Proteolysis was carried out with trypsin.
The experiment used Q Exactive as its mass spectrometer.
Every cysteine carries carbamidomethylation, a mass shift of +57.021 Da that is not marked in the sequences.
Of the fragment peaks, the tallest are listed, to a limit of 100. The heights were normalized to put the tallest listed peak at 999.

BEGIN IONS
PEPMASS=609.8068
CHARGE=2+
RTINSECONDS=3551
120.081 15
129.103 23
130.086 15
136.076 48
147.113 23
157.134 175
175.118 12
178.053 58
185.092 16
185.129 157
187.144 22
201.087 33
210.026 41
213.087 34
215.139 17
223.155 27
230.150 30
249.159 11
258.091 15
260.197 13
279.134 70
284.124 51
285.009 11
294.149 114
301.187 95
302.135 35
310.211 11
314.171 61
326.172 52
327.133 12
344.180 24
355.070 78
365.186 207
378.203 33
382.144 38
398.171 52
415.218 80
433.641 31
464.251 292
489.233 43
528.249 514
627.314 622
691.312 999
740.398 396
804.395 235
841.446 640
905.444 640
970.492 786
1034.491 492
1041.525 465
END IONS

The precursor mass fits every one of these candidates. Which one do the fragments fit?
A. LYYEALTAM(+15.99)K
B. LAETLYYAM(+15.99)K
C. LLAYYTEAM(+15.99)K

B
Matched b and y ions stand at 3 for A, 11 for B and 3 for C.

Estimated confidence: very high
What each peak is:
- y1-H2O, 129.103
- y1-NH3, 130.086
- immonium Y, 136.076
- y1, 147.113
- a2, 157.134
- b2, 185.129
- int. TL-CO, 187.144
- int. AE, 201.087
- int. TL, 215.139
- y2-CH4SO, 230.150
- int. AET-H2O, 284.124
- y2, 294.149
- y3-CH4SO, 301.187
- int. AET, 302.135
- b3, 314.171
- int. ETL-H2O, 326.172
- int. YY, 327.133
- int. ETL, 344.180
- y3, 365.186
- int. TLY, 378.203
- int. YAM(+15.99), 382.144
- int. YYA, 398.171
- b4, 415.218
- y4-CH4SO, 464.251
- y4, 528.249
- y5-CH4SO, 627.314
- y5, 691.312
- y6-CH4SO, 740.398
- y6, 804.395
- y7-CH4SO, 841.446
- y7, 905.444
- y8-CH4SO, 970.492
- y8, 1034.491
- y9-CH4SO, 1041.525